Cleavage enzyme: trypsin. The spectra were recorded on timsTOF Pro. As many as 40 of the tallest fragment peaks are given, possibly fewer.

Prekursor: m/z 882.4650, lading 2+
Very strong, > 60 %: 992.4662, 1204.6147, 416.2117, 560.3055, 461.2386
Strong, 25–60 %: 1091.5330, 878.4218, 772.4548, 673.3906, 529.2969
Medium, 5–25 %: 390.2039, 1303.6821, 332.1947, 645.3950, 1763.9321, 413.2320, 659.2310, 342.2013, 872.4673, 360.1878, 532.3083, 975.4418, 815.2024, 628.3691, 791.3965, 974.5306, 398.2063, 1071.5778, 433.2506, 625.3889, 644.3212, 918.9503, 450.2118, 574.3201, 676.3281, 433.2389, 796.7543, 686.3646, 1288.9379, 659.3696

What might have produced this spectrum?
AFLEVLVNSFDIGPDK
Estimated confidence: confident, 99%

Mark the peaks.
332.1947 b3
342.2013 LEV internal
390.2039 FLE internal
398.2063 y4-H2O
416.2117 y4
461.2386 b4
529.2969 y5
532.3083 a5
560.3055 b5
644.3212 y6
645.3950 a6
673.3906 b6
772.4548 b7
791.3965 y7
878.4218 y8
975.4418 y9-NH3
992.4662 y9
1091.5330 y10
1204.6147 y11
1303.6821 y12